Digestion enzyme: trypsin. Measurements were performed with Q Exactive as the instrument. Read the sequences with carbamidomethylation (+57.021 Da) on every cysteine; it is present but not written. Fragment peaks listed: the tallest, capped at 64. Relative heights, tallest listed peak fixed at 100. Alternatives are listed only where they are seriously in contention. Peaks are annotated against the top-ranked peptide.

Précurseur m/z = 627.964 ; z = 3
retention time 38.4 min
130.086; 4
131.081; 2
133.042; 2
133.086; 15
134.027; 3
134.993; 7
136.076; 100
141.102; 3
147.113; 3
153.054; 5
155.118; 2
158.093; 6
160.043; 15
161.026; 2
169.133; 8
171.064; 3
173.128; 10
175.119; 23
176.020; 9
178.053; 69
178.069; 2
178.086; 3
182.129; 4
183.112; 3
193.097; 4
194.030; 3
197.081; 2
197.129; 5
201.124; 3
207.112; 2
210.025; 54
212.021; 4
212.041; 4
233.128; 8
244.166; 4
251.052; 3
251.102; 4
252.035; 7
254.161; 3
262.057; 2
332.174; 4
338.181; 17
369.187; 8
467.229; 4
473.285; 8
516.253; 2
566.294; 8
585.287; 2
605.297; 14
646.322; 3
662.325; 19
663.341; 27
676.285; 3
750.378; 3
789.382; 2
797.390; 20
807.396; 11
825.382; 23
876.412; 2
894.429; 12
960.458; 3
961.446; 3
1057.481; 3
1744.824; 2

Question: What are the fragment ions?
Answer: {"136.076": "imm. Y", "158.093": "y1-17", "169.133": "int. PV-28", "175.119": "y1", "197.129": "int. PV", "251.102": "int. YS", "332.174": "y5(2+)", "338.181": "y2", "467.229": "y3", "566.294": "y4", "605.297": "b5", "646.322": "y5-17", "662.325": "b6", "663.341": "y5", "750.378": "y6", "789.382": "y7-18", "797.390": "a7", "807.396": "y7", "825.382": "b7", "876.412": "y8-18", "894.429": "y8", "1057.481": "y9"}

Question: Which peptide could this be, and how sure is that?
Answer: RIGYDGYYSGSPVEYR
Conf.: 0.99
Alternatives: none found

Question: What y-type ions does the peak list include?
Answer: y1, y2, y3, y4, y5, y6, y7, y8 and y9.

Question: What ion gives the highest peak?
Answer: It is imm. Y at m/z 136.076: the immonium ion of tyrosine.

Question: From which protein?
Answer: Zinc finger CCCH domain-containing protein 10 (zc3h10.S, Q6GNP5), residues 211 to 226.